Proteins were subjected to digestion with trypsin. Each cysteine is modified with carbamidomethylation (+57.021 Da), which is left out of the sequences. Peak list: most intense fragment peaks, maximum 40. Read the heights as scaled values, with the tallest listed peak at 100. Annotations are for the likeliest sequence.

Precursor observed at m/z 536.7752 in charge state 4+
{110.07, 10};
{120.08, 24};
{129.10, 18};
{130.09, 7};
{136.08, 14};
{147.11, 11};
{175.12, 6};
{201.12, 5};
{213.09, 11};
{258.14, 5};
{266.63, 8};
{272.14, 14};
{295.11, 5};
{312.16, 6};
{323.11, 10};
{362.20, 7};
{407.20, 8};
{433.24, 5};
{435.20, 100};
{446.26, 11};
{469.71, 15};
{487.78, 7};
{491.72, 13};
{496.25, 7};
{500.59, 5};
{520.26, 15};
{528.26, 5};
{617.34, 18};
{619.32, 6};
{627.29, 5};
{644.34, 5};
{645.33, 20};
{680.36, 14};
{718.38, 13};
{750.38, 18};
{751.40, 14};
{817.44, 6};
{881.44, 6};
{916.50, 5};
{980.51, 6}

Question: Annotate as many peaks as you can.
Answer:
y1 +K: 147.11
y3 +SQ: 362.20
y4 +A: 433.24
y8: 881.44
y9 +V: 980.51
y12 2+ +VAH: 644.34
y14 2+ +PD: 750.38
y14 3+: 500.59
b2 +RD: 272.14
b3 +Y: 435.20
b4 2+ +P: 266.63
b5 +L: 645.33
y1-H2O: 129.10
y1-NH3: 130.09
y2-NH3: 258.14
y8-CH4SO: 817.44
y9-CH4SO: 916.50
y14-CH4SO 2+: 718.38
a3: 407.20
a5: 617.34
internal-VT: 201.12
internal-PD: 213.09
internal-PDV: 312.16
internal-PDVAHV: 619.32
H immonium: 110.07
Y immonium: 136.08

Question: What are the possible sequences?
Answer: {"RDYPLPDVAHVTM[+15.9949]LSASQK": 0.99}

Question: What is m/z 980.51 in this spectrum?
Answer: You are looking at y9 at m/z 980.51, which corresponds to the last 9 residues (VTMLSASQK), charge 1+.

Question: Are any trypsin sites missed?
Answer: Cleavage was missed after R1, for a total of 1.

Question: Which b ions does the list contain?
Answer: b2, b3, b4 and b5.

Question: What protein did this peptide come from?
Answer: Cytochrome c oxidase subunit 4 isoform 1, mitochondrial (Cox4i1, P19783), residues 42 to 60.